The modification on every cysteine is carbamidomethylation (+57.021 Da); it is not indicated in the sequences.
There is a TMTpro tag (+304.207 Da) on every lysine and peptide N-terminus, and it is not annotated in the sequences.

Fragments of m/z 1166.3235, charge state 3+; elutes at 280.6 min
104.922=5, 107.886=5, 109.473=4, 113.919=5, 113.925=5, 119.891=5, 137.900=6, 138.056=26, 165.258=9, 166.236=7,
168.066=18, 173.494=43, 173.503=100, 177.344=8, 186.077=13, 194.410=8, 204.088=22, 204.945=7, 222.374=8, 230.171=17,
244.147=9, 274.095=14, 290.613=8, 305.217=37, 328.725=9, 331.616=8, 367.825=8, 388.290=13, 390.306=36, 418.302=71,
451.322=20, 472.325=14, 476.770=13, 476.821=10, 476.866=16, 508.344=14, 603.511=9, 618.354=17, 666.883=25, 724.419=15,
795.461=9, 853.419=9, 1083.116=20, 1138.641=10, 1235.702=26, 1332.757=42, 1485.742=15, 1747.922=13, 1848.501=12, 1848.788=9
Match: IPLFNTDVDNLEGKPPPVFASEGK - probable
Modifications: only the fixed ones; Error: +1.5 ppm; Intensity explained: 40%; Bonds covered: 8 of 23; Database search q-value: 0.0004; From protein: Pseudouridylate synthase 7 homolog (Pus7, Q91VU7); Residues: 595-618; Organism: Mus musculus; Precursor neutral mass: 3495.949 Da; Residues the ladder does not order: P2-K14, P17-F19, S21-E22
Interpreted peaks: 418.302 b1 | 1332.757 y10 | 305.217 cleaved tag | 390.306 a1 | 1235.702 y9 | 666.883 y10^2 | 451.322 y1 | 1083.116 b14^2 | 618.354 y9^2 | 724.419 y4 | 508.344 y2 | 1138.641 y8 | 795.461 y5

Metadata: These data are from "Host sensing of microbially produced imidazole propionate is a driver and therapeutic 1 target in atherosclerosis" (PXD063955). The specimen is from Mus musculus. Peptides were produced with trypsin as the protease. The fragmentation method was HCD, and the measurements were made on Orbitrap Fusion.